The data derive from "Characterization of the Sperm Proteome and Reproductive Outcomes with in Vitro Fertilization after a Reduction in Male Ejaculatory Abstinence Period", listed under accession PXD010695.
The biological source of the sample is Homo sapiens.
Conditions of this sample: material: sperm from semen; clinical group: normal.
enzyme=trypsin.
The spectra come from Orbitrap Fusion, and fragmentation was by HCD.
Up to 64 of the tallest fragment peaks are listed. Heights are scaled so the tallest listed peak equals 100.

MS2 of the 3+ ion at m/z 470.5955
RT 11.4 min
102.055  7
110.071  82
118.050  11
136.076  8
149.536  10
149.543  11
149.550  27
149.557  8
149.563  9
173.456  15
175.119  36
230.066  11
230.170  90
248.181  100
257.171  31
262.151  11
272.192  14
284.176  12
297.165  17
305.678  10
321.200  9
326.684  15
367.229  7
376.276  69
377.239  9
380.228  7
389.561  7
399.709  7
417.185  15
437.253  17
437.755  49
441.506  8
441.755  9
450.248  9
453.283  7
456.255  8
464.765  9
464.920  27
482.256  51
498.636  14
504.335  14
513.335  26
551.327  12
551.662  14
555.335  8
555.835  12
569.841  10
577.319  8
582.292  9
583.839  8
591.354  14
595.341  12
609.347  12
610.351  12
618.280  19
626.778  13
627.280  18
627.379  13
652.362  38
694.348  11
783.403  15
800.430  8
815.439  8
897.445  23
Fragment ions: 376.276 is y1 | 513.335 is y2 | 257.171 is y2²⁺ | 627.379 is y3 | 815.439 is y5 | 464.765 is y6²⁺ | 367.229 is b1 | 482.256 is b2 | 595.341 is b3 | 652.362 is b4 | 326.684 is b4²⁺ | 783.403 is b5 | 897.445 is b6 | 610.351 is y3-NH3 | 305.678 is y3-NH3²⁺ | 399.709 is y5-NH3²⁺ | 456.255 is y6-NH3²⁺ | 464.920 is parent-NH3³⁺ | 110.071 is H immonium | 230.170 is whole tag
Candidates, best first:
1) [TMT6plex]-HDIGMNHK[TMT6plex] 0.99
Modifications: a TMT 6/10/11-plex tag on the N-terminus and a TMT 6/10/11-plex tag on K8 | Error: -0.3 ppm | Intensity explained: 46% | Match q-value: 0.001 | Source protein: Protein NDRG1 (NDRG1, Q92597) | Taxon: Homo sapiens | Measured neutral mass: 1408.765 Da | Termini: one end was not made by the enzyme | Residues whose order the peaks leave open: none